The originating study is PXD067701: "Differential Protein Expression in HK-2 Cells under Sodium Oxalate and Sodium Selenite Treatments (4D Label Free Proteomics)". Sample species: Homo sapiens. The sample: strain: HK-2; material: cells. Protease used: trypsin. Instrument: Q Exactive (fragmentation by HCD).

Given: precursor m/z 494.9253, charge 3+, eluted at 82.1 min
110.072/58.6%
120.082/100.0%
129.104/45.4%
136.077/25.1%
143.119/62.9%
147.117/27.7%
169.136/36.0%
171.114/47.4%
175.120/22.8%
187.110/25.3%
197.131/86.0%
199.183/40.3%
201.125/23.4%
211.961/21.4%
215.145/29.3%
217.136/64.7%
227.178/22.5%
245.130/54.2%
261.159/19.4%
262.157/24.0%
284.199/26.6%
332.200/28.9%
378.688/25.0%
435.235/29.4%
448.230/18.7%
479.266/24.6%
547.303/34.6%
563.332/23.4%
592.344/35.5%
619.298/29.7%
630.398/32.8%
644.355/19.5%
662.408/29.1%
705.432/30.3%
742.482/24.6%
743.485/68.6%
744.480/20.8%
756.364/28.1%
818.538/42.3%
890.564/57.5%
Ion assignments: 110.072 = Imm-H; 245.130 = y2-NH3; 619.298 = y5; 435.235 = y7 2+; 756.364 = y6; 378.688 = y6 2+; 262.157 = y2; 175.120 = y1
Interpretation: ELEEILHDLESR, low, 60%; else none of these, low, 40%